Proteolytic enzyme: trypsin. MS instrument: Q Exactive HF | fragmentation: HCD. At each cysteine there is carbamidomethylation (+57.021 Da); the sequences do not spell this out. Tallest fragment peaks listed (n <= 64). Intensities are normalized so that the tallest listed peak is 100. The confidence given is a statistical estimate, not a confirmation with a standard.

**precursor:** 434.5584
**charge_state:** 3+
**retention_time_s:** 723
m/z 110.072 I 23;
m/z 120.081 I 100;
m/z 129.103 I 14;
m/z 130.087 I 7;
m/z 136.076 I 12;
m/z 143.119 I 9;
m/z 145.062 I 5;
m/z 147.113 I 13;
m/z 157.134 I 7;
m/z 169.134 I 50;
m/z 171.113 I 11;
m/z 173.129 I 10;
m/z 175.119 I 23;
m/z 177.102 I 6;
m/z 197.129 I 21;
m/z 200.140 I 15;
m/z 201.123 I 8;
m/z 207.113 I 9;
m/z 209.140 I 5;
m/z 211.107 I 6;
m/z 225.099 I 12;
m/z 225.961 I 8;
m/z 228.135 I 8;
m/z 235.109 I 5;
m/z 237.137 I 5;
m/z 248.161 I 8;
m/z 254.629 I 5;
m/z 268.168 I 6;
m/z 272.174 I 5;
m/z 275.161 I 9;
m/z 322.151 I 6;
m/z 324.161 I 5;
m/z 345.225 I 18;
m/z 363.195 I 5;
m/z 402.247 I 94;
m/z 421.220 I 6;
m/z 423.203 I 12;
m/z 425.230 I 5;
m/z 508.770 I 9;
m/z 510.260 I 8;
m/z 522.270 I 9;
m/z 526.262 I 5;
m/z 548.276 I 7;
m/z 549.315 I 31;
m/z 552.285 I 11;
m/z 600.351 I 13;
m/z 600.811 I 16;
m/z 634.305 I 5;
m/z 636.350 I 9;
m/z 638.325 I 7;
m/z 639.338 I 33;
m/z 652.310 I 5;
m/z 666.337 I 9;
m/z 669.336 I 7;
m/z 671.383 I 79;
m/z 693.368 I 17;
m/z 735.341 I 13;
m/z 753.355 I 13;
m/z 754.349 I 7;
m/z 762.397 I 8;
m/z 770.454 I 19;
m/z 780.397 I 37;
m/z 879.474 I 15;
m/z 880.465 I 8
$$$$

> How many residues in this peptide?
A total of 13 residues.

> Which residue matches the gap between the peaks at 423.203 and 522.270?
The distance between the peaks is 99.067, which fits the residue mass of valine (V), 99.068.

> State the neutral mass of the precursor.
Using (m/z − 1.00728) × 3, the mass is 1300.653 Da.

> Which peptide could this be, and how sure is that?
TPSHVSGSFGGIR
Posterior probability: 0.99
Other candidates: none found

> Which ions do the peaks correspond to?
immonium H 110.072
immonium F 120.081
SG internal 145.062
a2 171.113
y1 175.119
SF-CO internal 207.113
HV-CO internal 209.140
SH internal 225.099
GGI internal 228.135
SF internal 235.109
HV internal 237.137
y5++ 275.161
PSH internal 322.151
y3 345.225
y4 402.247
PSHV internal 421.220
b4 423.203
y10++ 508.770
b5 522.270
y5 549.315
y11++ 552.285
y12++ 600.811
y6 636.350
y7 693.368
b8-H2O 735.341
b8 753.355
y8-H2O 762.397
y8 780.397
y9 879.474

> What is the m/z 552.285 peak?
Peak at m/z 552.285, assigned y11++: the last 11 residues (SHVSGSFGGIR), charge 2+.

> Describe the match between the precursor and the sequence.
Taking 434.5581 as the calculated m/z, the error equals +0.7 ppm.